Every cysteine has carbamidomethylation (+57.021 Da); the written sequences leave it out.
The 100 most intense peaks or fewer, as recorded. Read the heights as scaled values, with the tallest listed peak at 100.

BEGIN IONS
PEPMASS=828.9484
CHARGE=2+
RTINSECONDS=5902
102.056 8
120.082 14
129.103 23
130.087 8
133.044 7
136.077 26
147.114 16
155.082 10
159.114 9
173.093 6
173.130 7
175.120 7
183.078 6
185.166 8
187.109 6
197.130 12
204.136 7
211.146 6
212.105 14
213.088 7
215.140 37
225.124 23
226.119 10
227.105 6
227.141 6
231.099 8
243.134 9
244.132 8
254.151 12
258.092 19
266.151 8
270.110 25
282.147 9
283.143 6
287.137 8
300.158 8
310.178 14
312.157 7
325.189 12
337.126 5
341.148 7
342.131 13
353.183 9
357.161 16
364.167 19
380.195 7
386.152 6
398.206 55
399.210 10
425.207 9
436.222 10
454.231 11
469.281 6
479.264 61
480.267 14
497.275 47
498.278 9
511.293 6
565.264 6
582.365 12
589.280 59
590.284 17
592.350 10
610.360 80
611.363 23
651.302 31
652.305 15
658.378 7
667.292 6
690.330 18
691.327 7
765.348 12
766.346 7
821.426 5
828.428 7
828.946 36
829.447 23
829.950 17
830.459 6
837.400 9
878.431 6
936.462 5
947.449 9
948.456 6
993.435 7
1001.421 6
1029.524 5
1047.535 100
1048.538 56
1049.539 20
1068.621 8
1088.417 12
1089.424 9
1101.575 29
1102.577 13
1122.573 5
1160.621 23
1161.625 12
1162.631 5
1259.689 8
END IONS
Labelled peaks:
y1+ +K: 147.114
y2+ +G: 204.136
y3+ +C: 364.167
y5+ +PQ: 589.280
y6+ +T: 690.330
y7+ +F: 837.400
y9+ +PL: 1047.535
y10+ +I: 1160.621
y11+ +V: 1259.689
b2+ +PG: 155.082
b3+ +D: 270.110
b4+ +K: 398.206
b5+ +V: 497.275
b6+ +I: 610.360
b10+: 1068.621
y1-H2O+: 129.103
y1-NH3+: 130.087
y2-NH3+: 187.109
y9-H2O+: 1029.524
b4-H2O+: 380.195
b5-H2O+: 479.264
b6-H2O+: 592.350
a5+: 469.281
a6+: 582.365
precursor++: 828.946
IP internal: 211.146
PQ internal: 226.119
DK internal: 244.132
PQC internal: 386.152
F immonium: 120.082
C(cam) immonium: 133.044
b4+ isotope: 399.210
b5-H2O+ isotope: 480.267
b5+ isotope: 498.278
y5+ isotope: 590.284
b6+ isotope: 611.363
y6+ isotope: 691.327
precursor++ isotope: 829.447
precursor++ 2nd isotope: 829.950
precursor++ 3rd isotope: 830.459
y9+ isotope: 1048.538
y9+ 2nd isotope: 1049.539
y10+ isotope: 1161.625
y10+ 2nd isotope: 1162.631
Proposed peptide: PGDKVIPLFTPQCGK
Assignment confidence: very strong, 99%
Alternatives: nothing close
Molecular formula: C75H121N19O21S
Monoisotopic mass: 1655.8705 Da
Residues whose order the peaks leave open: P1-G2, P7-L8, P11-Q12

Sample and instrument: The sample was sourced from Homo sapiens. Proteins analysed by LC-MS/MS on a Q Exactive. Sample conditions: method: Q Exactive, LC-MS/MS. The protein sample was treated with trypsin for digestion. Which fragmentation method? HCD.